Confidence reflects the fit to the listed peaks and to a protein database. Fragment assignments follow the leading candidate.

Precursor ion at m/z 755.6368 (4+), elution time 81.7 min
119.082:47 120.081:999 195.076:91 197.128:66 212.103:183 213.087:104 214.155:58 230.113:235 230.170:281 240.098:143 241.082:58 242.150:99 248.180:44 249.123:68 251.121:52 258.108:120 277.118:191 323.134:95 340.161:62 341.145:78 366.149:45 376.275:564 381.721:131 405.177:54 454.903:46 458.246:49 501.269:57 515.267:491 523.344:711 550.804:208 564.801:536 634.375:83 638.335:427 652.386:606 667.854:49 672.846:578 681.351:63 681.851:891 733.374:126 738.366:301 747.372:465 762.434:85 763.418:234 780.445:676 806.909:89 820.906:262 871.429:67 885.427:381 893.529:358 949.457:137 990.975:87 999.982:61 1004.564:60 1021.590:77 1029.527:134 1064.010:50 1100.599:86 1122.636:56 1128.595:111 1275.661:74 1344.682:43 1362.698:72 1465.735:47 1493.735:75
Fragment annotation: y1 (376.275); y2 (523.344); y3 (652.386); y4 (780.445); y5 (893.529); y6 (1021.590); y7 (1122.636); b7^2 (458.246); b8 (1029.527); b8^2 (515.267); b9 (1128.595); b9^2 (564.801); b10 (1275.661); b10^2 (638.335); b11 (1362.698); b11^2 (681.851); b12 (1493.735); b12^2 (747.372); b13^2 (820.906); b14^2 (885.427); b15^2 (949.457); b16^2 (999.982); b17^2 (1064.010); y3-H2O (634.375); y4-H2O (762.434); y4-NH3 (763.418); y4-H2O^2 (381.721); y6-NH3 (1004.564); b11-H2O (1344.682); b11-H2O^2 (672.846); b12-H2O^2 (738.366); b16-H2O^2 (990.975); a9 (1100.599); a12 (1465.735); QT-H2O internal (212.103); QI-CO internal (214.155); QT internal (230.113); EQ-H2O internal (240.098); QI internal (242.150); FE-CO internal (249.123); EQ internal (258.108); FE internal (277.118); FSM internal (366.149); FEQ internal (405.177); F immonium (120.081); cleaved tag (230.170)
First choice: (tmt)-RAEGANSNVFSMFEQTQIQEFK(tmt) [near certain, 99%]
Molecular formula: C127[13C]8H209N33[15N]2O41S | Calculated mass: 3018.5275 Da | Matched intensity: 89% | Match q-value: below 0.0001

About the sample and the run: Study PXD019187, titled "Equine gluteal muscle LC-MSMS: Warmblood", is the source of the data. Taxon: Equus caballus. Sample details: strain: Warmblood; material: gluteus medius muscle; mixed groups: myofibrillar myopathy and control horses in one TMT10 set; extract: RIPA buffer protein extract, tryptic peptides. The digest was prepared with trypsin. The instrument was Q Exactive HF.